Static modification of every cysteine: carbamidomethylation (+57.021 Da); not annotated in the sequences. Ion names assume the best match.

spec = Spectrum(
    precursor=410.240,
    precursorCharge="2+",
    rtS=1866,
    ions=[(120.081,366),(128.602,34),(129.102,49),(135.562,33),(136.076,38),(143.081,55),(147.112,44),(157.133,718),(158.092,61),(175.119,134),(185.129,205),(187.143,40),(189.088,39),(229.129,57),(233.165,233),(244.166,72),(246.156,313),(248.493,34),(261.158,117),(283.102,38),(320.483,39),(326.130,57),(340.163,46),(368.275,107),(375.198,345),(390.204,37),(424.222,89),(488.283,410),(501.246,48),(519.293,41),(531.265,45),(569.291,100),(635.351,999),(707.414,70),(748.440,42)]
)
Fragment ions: 120.081 is imm(F), 157.133 is a2, 158.092 is y1-NH3, 175.119 is y1, 185.129 is b2, 229.129 is y2-NH3, 233.165 is int IF-CO, 246.156 is y2, 261.158 is int IF, 375.198 is y3, 390.204 is int FLE, 488.283 is y4, 635.351 is y5, 748.440 is y6
Peptide: AIFLEAR (high, 99%)
Elemental formula: C38H62N10O10
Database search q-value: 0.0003
Protein: Pre-mRNA-processing factor 6 (PRPF6, O94906)
Residues: 817-823
Organism: Homo sapiens
Precursor neutral mass: 818.465 Da

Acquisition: The proteins had been digested by trypsin. The fragmentation method was HCD, and the measurements were made on Q Exactive HF.